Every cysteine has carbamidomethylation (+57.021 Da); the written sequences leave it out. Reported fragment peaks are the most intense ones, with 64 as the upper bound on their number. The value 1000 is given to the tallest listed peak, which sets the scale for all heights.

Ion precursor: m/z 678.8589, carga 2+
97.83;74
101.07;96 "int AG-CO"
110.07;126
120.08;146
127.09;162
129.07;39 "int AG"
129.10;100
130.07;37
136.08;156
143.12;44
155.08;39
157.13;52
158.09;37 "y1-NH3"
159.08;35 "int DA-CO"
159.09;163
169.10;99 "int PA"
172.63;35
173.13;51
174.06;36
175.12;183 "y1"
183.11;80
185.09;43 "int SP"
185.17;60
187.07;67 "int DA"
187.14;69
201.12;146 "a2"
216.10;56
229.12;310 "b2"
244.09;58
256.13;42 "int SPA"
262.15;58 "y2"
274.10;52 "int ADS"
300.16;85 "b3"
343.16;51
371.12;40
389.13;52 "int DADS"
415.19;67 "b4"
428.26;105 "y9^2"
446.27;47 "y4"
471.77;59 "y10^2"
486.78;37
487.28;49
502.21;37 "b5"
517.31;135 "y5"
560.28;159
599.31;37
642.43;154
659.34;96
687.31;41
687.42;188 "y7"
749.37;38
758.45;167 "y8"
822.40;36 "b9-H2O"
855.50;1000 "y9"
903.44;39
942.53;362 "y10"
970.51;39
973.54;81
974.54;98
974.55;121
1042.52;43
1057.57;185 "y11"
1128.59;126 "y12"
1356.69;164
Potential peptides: {"LDADSPAGLAALSR": "very strong, 99%"}
PTMs: none; Formula: C57H97N17O21; Measured neutral mass: 1355.703 Da

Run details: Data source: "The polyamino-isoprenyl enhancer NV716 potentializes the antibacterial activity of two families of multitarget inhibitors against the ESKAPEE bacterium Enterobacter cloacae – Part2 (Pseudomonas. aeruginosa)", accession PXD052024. Taxonomy: Pseudomonas aeruginosa BWHPSA046. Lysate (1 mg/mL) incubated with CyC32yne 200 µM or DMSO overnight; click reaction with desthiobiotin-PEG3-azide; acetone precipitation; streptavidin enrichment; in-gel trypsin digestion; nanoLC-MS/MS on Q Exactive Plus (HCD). Sample conditions: strain: PAO1; material: total cell lysate; extract: streptavidin enrichment of desthiobiotin-clicked proteins. The proteins had been digested by trypsin. The mass spectrometer was Q Exactive Plus. The software merged each recognised isotope cluster into one peak at charge 1.